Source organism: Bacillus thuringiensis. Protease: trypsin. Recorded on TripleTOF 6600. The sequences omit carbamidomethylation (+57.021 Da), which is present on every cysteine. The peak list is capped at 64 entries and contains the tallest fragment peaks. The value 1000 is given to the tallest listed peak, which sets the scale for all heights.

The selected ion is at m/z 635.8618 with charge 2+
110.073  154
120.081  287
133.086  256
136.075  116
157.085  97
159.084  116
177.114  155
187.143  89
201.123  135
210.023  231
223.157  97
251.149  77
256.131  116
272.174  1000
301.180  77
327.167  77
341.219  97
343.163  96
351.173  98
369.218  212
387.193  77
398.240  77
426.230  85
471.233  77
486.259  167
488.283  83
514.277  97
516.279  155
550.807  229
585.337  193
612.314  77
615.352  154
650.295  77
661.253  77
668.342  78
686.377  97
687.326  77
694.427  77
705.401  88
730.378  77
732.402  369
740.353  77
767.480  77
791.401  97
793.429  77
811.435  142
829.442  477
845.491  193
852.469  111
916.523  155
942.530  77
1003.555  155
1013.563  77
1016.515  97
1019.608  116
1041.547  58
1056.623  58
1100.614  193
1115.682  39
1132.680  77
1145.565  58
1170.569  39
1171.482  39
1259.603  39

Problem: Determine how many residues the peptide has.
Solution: It contains 12 residues.

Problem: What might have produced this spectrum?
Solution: {"GLPSALFVVDPR": "99%"}

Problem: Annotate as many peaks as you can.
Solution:
y2: 272.174
y3: 387.193
y4: 486.259
y5: 585.337
y6: 732.402
y7: 845.491
y8: 916.523
y9: 1003.555
y10: 1100.614
y10++: 550.807
b5: 426.230
b7: 686.377
a5: 398.240
int(PSA): 256.131
int(PSALF): 516.279
int(PSALFV): 615.352
F immonium: 120.081

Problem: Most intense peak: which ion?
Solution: The peak at m/z 272.174 is the ion y2, which here means the last 2 residues (PR), charge 1+.

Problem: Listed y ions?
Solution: y2, y3, y4, y5, y6, y7, y8, y9 and y10.